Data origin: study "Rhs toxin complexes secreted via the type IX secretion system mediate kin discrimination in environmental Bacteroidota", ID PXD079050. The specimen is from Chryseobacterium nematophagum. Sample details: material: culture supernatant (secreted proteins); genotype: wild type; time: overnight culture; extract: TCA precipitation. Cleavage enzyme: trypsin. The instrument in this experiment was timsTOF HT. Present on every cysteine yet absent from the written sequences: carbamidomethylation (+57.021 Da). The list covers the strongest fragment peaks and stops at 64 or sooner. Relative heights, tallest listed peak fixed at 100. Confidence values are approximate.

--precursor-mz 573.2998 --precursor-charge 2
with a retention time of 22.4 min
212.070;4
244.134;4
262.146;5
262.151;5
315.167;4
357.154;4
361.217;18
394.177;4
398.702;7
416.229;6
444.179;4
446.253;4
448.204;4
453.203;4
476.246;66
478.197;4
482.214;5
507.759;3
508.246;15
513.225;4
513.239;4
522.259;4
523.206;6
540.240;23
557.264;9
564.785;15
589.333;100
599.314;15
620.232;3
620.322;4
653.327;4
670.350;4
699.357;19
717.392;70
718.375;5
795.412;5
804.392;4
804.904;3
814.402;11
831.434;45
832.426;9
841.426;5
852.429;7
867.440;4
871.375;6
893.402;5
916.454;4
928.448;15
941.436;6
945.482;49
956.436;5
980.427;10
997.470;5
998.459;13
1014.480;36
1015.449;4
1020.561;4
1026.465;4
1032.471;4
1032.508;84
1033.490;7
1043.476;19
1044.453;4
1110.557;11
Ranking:
#1 ISNNQIDVSR, probability 99%
Theoretical neutral mass: 1144.5836 Da | Error: +1.2 ppm | Share of listed intensity explained: 68% | Backbone bonds with an ion: 8 of 9 | Source protein: T9SS C-terminal target domain-containing protein (D1631_17425, A0A3M7TJW6) | Location: 931-940 | Organism: Chryseobacterium nematophagum | Order not fixed by the main ion series: S9-R10
Ions assigned:
212.070;4 [unassigned]
244.134;4 [unassigned]
262.146;5 [unassigned]
262.151;5 [y2]
315.167;4 [b3]
357.154;4 [internal NNQ]
361.217;18 [y3]
394.177;4 [unassigned]
398.702;7 [unassigned]
416.229;6 [unassigned]
444.179;4 [unassigned]
446.253;4 [unassigned]
448.204;4 [unassigned]
453.203;4 [unassigned]
476.246;66 [y4]
478.197;4 [unassigned]
482.214;5 [unassigned]
507.759;3 [y9-H2O^2+]
508.246;15 [y9-NH3^2+]
513.225;4 [unassigned]
513.239;4 [unassigned]
522.259;4 [unassigned]
523.206;6 [unassigned]
540.240;23 [b5-NH3]
557.264;9 [b5]
564.785;15 [p-NH3^2+]
589.333;100 [y5]
599.314;15 [unassigned]
620.232;3 [unassigned]
620.322;4 [unassigned]
653.327;4 [b6-NH3]
670.350;4 [b6]
699.357;19 [unassigned]
717.392;70 [y6]
718.375;5 [unassigned]
795.412;5 [unassigned]
804.392;4 [unassigned]
804.904;3 [unassigned]
814.402;11 [y7-NH3]
831.434;45 [y7]
832.426;9 [unassigned]
841.426;5 [unassigned]
852.429;7 [unassigned]
867.440;4 [unassigned]
871.375;6 [unassigned]
893.402;5 [unassigned]
916.454;4 [unassigned]
928.448;15 [y8-NH3]
941.436;6 [unassigned]
945.482;49 [y8]
956.436;5 [unassigned]
980.427;10 [unassigned]
997.470;5 [unassigned]
998.459;13 [unassigned]
1014.480;36 [y9-H2O]
1015.449;4 [unassigned]
1020.561;4 [unassigned]
1026.465;4 [unassigned]
1032.471;4 [unassigned]
1032.508;84 [y9]
1033.490;7 [unassigned]
1043.476;19 [unassigned]
1044.453;4 [unassigned]
1110.557;11 [unassigned]